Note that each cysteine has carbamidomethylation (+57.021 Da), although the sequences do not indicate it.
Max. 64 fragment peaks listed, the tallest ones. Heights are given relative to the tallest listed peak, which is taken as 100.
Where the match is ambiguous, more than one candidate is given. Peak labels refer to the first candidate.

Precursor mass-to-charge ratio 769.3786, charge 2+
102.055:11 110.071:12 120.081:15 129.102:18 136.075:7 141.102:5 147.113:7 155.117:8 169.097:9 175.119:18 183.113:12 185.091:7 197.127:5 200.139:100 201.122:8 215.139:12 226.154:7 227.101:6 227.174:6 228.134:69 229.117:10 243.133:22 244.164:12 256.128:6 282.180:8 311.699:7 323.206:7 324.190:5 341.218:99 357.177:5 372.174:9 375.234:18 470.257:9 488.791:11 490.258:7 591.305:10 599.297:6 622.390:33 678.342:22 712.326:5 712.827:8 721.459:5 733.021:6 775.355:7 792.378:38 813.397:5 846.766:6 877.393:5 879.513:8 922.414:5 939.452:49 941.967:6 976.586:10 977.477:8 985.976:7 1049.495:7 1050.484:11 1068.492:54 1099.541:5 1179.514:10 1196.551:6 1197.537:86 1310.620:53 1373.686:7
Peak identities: y1 175.119 | y3 375.234 | y4 490.258 | y5 591.305 | y6 678.342 | y7 792.378 | y8 939.452 | y9 1068.492 | y10 1197.537 | y11 1310.620 | b2 228.134 | b3 341.218 | b4 470.257 | b5 599.297 | y7-NH3 775.355 | y9-H2O 1050.484 | y10-H2O 1179.514 | b3-H2O 323.206 | b3-NH3 324.190 | a2 200.139 | SL-H2O internal 183.113 | SL internal 201.122 | LE-CO internal 215.139 | LL internal 227.174 | LE internal 243.133 | LEE internal 372.174 | E immonium 102.055 | F immonium 120.081
Rank 1: NLLEEFNSTDSLR (very strong)
Chemical formula: C65H104N18O25
Theoretical neutral mass: 1536.7420 Da
Error: +0.4 ppm
Matched intensity: 72%
Precursor neutral mass: 1536.743 Da
Order not shown by the fragments: N1-L2, S11-L12

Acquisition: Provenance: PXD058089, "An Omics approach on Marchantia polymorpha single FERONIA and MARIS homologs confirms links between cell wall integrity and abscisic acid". The sample originates from Marchantia polymorpha. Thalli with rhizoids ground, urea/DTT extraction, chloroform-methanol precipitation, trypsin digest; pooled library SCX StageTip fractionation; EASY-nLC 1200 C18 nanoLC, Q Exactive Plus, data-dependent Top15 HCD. The sample: run type: fraction series; material: thallus with rhizoids; pooled conditions: Tak-1, Tak-2, Mpfer-1, Mpmri-1; extract: strong cation exchange fractionation; fraction: SCX fraction 7. The digest was prepared with trypsin. For these measurements the instrument was Q Exactive Plus and fragmentation was done by HCD.